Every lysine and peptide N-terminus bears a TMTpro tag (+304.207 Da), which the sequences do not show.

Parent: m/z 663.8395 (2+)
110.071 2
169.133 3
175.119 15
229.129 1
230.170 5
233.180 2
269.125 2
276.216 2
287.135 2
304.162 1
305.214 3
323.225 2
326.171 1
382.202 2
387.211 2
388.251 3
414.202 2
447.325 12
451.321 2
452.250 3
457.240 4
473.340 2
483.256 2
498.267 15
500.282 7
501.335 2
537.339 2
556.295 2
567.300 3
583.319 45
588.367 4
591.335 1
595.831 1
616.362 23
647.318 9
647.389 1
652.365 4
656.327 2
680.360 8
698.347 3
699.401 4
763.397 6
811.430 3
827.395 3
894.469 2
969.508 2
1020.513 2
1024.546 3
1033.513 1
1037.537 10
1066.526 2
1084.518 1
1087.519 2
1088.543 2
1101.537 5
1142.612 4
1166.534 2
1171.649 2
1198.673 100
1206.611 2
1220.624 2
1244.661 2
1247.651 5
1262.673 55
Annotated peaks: 175.119 [y1]; 287.135 [y2-NH3]; 304.162 [y2]; 305.214 [intact tag]; 452.250 [b1]; 483.256 [y4-NH3]; 500.282 [y4]; 501.335 [b2-CH4SO]; 537.339 [a2]; 583.319 [y5-CH4SO]; 616.362 [b3-CH4SO]; 647.318 [y5]; 652.365 [a3]; 680.360 [b3]; 698.347 [y6-CH4SO]; 763.397 [b4-CH4SO]; 811.430 [y7-CH4SO]; 827.395 [b4]
Assignment: M(ox)IDM(ox)PVER
Confidence: high, 90%
Mods: oxidation on M1 and oxidation on M4; Precursor mass error: +0.0 ppm; Matched intensity: 33%; Backbone bonds with an ion: 5 of 7; Protein match: RNA-binding protein with serine-rich domain 1 (Rnps1, Q99M28); Species: Mus musculus; Precursor neutral mass: 1325.664 Da

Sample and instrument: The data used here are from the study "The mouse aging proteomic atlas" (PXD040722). Sample source (organism): Mus musculus. Cleaved with trypsin. These spectra were measured on Orbitrap Fusion Lumos.